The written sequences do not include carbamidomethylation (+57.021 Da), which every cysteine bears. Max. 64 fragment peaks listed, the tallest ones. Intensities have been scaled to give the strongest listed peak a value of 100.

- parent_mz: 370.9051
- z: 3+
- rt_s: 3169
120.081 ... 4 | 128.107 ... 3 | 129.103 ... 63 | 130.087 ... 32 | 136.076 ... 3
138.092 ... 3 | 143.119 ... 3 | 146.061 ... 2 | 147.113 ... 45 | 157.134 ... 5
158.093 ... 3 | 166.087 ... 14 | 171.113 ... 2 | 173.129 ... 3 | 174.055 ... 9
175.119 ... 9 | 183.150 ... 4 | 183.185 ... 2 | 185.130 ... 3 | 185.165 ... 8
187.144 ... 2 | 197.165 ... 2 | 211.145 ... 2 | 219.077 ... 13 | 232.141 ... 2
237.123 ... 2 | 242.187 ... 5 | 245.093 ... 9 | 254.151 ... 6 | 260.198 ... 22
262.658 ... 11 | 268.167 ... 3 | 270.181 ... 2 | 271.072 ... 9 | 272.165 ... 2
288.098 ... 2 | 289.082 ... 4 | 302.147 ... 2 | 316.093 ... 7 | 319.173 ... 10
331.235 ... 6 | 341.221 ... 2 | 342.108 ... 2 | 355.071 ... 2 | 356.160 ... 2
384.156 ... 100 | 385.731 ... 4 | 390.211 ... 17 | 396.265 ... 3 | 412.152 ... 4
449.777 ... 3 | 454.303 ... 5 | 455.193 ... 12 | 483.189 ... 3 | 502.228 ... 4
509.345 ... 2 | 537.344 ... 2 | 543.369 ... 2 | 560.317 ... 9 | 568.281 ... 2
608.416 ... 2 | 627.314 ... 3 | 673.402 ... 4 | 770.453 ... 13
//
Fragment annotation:
ion	m/z
y4	390.211
y8	770.453
y3	319.173
y1	175.119
y6	560.317
a2	185.165
y7	673.402
y8^2	385.731
y9^2	449.777
y1-NH3	158.093
y2	232.141
b6	608.416
b4-NH3^2	211.145
y3-NH3	302.147
Peptide: VIKPLGLASGR - 0.99
PTMs: none | Chemical formula: C50H91N15O13 | Theoretical neutral mass: 1109.6921 Da | Precursor error: +1.3 ppm | Bond coverage: 9 of 10 | Precursor neutral mass: 1109.693 Da | Order taken from the database: V1-I2

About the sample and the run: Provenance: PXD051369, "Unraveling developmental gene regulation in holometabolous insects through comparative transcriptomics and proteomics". Sample species: Bombyx mori. Sample conditions: material: whole animal; time: pupa, day 3 post-pupation; stage: pupa. Proteolysis: trypsin. Fragmentation by HCD; spectra measured on Orbitrap Exploris 480.